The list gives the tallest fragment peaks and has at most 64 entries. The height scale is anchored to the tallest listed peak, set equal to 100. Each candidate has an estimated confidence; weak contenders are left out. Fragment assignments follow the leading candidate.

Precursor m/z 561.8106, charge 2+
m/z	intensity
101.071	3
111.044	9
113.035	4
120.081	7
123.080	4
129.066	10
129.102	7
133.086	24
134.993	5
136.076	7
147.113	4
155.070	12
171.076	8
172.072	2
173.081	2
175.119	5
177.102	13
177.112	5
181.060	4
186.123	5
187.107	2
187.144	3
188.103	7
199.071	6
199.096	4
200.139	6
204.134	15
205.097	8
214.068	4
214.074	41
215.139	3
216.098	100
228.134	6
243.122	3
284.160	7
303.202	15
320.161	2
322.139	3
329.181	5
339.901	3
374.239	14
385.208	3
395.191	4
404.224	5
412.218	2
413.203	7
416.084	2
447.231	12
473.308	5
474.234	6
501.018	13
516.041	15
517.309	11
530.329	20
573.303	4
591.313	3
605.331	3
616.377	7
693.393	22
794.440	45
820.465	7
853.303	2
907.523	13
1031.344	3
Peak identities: 147.113 [y1 +K]; 204.134 [y2 +G]; 303.202 [y3 +V]; 374.239 [y4 +A]; 473.308 [y5 +V]; 530.329 [y6 +G]; 693.393 [y7 +Y]; 794.440 [y8 +T]; 907.523 [y9 +I]; 216.098 [b2 +TN]; 329.181 [b3 +I]; 129.102 [y1-H2O]; 186.123 [y2-H2O]; 187.107 [y2-NH3]; 199.071 [b2-NH3]; 412.218 [b4-H2O]; 413.203 [b4-NH3]; 188.103 [a2]; 187.144 [int. IT-CO]; 200.139 [int. NI-CO]; 215.139 [int. IT]; 228.134 [int. NI]; 320.161 [int. YGV]; 322.139 [int. TYG]; 136.076 [imm Y]
Proposed peptide: TNITYGVAVGK
Reliability: very strong, 99%
Runners-up: nothing close
PTMs: none
Calculated mass: 1121.6081 Da
Mass error: -1.3 ppm
Explained intensity: 53%
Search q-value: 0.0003
Source protein: Slr0876 protein (slr0876, P73556)
Measured neutral mass: 1121.607 Da

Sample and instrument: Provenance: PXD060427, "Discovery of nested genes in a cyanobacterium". Sample source (organism): Synechocystis sp. PCC 6803. Conditions of this sample: strain: PCC 6803; material: cells; genotype: wild type with plasmid pVZ322S expressing Slr1079-3xFLAG; treatment: bait: Slr1079-3xFLAG; time: 24 h after rhamnose induction; medium: CD medium (high-density cultivation); extract: anti-FLAG co-immunoprecipitation eluate. Proteins were cut into peptides with trypsin. Instrument of acquisition: Q Exactive HF. These are deconvoluted peaks, so an ion of higher charge, the precursor included, can appear at its 1+ m/z.